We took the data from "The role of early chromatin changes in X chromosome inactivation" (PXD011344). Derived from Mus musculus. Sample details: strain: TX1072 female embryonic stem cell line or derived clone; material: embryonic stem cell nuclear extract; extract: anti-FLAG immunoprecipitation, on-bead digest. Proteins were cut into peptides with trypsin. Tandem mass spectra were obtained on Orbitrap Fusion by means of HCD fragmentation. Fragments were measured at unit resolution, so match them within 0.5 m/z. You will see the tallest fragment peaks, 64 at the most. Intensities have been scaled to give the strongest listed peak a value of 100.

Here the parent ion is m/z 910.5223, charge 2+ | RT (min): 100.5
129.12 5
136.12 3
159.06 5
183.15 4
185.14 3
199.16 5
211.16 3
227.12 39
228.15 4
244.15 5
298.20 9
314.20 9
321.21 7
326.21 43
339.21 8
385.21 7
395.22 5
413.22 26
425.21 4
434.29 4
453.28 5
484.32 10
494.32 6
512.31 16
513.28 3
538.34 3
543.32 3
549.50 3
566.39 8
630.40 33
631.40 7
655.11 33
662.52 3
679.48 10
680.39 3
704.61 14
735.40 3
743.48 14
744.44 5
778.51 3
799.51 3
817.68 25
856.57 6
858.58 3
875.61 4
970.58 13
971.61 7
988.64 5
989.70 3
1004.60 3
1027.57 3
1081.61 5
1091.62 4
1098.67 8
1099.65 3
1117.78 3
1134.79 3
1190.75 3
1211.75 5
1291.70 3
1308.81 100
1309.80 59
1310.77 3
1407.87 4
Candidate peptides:
1) VSPEVPLQNILPVICAK	99%
Mods: none | Molecular formula: C83H142N20O23S | Error: +1.3 ppm | Explained intensity: 67% | Backbone bonds with an ion: 11 of 16 | Source protein: Protein cordon-bleu (Cobl, Q5NBX1) | Residues: 171-187 | Organism: Mus musculus | Neutral mass: 1819.030 Da | Order taken from the database: V1-S2, P3-E4, P12-V13, C15-K17
Peak identities:
- 129.12: y1-H2O
- 159.06: a2
- 321.21: y3
- 385.21: a4
- 395.22: b4-H2O
- 413.22: b4
- 434.29: y4
- 484.32: a5
- 494.32: b5-H2O
- 512.31: b5
- 513.28: b5 13C
- 630.40: y6
- 631.40: y6 13C
- 655.11: y12^2
- 704.61: y13^2
- 743.48: y7
- 744.44: y7 13C
- 817.68: y15^2
- 856.57: y8
- 970.58: y9
- 971.61: y9 13C
- 1081.61: y10-NH3
- 1098.67: y10
- 1099.65: y10 13C
- 1190.75: b11
- 1211.75: y11
- 1291.70: y12-NH3
- 1308.81: y12
- 1309.80: y12 13C
- 1407.87: y13